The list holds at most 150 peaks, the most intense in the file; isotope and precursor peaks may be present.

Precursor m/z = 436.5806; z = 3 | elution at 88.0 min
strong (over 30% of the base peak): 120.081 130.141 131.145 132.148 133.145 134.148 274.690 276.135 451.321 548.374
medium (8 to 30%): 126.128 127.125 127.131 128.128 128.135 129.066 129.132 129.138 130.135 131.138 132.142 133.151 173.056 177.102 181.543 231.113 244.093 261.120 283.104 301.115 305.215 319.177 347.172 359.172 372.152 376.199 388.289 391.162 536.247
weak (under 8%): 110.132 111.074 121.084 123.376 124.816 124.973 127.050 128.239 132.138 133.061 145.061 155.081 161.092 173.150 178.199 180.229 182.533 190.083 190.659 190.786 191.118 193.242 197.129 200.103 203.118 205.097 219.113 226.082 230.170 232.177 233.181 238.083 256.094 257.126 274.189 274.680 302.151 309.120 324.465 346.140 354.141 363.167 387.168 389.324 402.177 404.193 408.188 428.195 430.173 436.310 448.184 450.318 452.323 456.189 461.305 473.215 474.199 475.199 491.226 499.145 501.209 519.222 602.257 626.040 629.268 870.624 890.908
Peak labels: 451.321 = y1; 548.374 = y2; 274.690 = y2^2; 276.135 = b3; 347.172 = b4; 404.193 = b5; 519.222 = b6; 501.209 = b6-18; 629.268 = b7-18; 319.177 = a4; 376.199 = a5; 491.226 = a6; 129.066 = int AG; 145.061 = int GD-28; 173.056 = int GD; 177.102 = int GF-28; 191.118 = int FA-28; 205.097 = int GF; 219.113 = int FA; 244.093 = int DQ; 301.115 = int GDQ; 372.152 = int AGDQ; 391.162 = int FAGD; 120.081 = imm F; 305.215 = tag ion; 126.128 = reporter; 127.125 = reporter; 127.131 = reporter; 128.128 = reporter; 128.135 = reporter; 129.132 = reporter; 129.138 = reporter; 130.135 = reporter; 130.141 = reporter; 131.138 = reporter; 131.145 = reporter; 132.138 = reporter; 132.142 = reporter; 132.148 = reporter; 133.145 = reporter; 133.151 = reporter; 134.148 = reporter; 121.084 = imm F isotope; 452.323 = y1 isotope
Best candidate: AGFAGDQIPK[TMTpro]
Posterior probability: 99%
PTMs: a TMTpro tag on K10
Molecular formula: C53[13C]7H95N13[15N]2O17
Monoisotopic mass: 1306.7206 Da
Matched intensity: 77%
Precursor neutral mass: 1306.720 Da
Residues the ladder does not order: A1-F3, Q7-I8

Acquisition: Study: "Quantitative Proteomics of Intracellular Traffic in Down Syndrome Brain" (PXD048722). Species sampled: Mus musculus. Sample details: strain: Ts65Dn x B6C3F1 offspring; material: cerebral cortex synaptic fraction; extract: Triton-insoluble synaptic fraction. Protease: trypsin. The instrument in this experiment was Orbitrap Fusion.